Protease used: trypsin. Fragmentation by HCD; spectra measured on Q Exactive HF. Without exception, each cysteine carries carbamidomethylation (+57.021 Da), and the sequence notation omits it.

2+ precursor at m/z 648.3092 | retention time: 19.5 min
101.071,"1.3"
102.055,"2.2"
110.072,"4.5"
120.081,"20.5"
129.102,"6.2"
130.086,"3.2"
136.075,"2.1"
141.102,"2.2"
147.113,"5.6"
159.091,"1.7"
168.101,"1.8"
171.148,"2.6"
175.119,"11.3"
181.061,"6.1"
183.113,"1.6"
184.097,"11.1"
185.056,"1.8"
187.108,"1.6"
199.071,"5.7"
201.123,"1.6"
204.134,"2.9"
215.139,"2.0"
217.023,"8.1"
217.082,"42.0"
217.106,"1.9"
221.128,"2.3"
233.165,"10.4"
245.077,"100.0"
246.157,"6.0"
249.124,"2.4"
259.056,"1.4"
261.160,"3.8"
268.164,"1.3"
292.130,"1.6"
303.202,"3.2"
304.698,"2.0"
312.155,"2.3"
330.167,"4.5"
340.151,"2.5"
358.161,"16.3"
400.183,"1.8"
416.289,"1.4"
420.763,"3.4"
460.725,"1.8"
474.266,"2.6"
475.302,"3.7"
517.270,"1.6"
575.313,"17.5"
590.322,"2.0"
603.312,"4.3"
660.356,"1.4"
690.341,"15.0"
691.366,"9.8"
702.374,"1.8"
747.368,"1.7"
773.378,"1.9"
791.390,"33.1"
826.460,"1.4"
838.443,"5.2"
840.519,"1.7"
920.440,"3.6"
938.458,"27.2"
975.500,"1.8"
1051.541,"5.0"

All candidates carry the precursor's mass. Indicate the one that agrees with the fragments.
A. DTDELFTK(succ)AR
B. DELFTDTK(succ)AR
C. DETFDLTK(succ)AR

Choose B, DELFTDTK(succ)AR. b and y ions matched to peaks: 5 for A, 10 for B and 6 for C.

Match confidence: 0.99
Peak labels: 102.055: imm(E) | 120.081: imm(F) | 175.119: y1 | 217.082: a2 | 221.128: FT-CO internal | 233.165: LF-CO internal | 245.077: b2 | 246.157: y2 | 249.124: FT internal | 261.160: LF internal | 330.167: a3 | 340.151: b3-H2O | 358.161: b3 | 460.725: y7-H2O^2+ | 474.266: y3 | 517.270: y8-H2O^2+ | 575.313: y4 | 690.341: y5 | 773.378: y6-H2O | 791.390: y6 | 920.440: y7-H2O | 938.458: y7 | 1051.541: y8